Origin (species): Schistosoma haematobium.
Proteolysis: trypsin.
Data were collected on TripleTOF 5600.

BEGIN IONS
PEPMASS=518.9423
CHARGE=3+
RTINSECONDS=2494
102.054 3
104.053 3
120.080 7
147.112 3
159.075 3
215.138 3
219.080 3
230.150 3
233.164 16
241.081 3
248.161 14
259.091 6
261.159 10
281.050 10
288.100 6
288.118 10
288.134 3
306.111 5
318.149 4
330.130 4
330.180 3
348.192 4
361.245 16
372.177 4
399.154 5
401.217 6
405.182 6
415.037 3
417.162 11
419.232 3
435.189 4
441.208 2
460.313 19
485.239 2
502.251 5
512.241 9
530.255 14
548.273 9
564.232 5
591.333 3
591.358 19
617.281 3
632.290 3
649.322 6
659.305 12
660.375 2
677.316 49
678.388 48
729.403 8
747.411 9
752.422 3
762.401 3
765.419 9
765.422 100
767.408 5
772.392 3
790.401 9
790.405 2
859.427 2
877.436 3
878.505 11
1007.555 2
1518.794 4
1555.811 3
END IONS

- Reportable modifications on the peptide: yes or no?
  No, there is none to report.

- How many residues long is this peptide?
  14 residues.

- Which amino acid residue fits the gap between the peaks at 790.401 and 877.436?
  Measured gap 87.035 versus residue mass 87.032: a match to serine (S).

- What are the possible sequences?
  1) LFSAEEISSMVLTK (99%)

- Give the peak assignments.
  677.316  b6
678.388  y6
460.313  y4
591.358  y5
361.245  y3
233.164  a2
530.255  b5-H2O
248.161  y2
659.305  b6-H2O
417.162  SAEE internal
878.505  y8
288.118  SAE internal
261.159  b2
747.411  y7-H2O
790.401  b7
548.273  b5
765.419  y7
120.080  imm. F
405.182  SSMV internal
401.217  b4-H2O
649.322  a6
288.100  SSM-H2O internal
259.091  EE internal
306.111  SSM internal
372.177  EEI internal
318.149  SMV internal
435.189  FSAE internal
348.192  b3
330.130  AEE internal
241.081  EE-H2O internal
330.180  b3-H2O
102.054  imm. E
104.053  imm. M
147.112  y1
159.075  SA internal
877.436  b8
219.080  SM internal
215.138  LT internal
419.232  b4
762.401  a7
772.392  b7-H2O
230.150  y2-H2O
1007.555  y9
859.427  b8-H2O
660.375  y6-H2O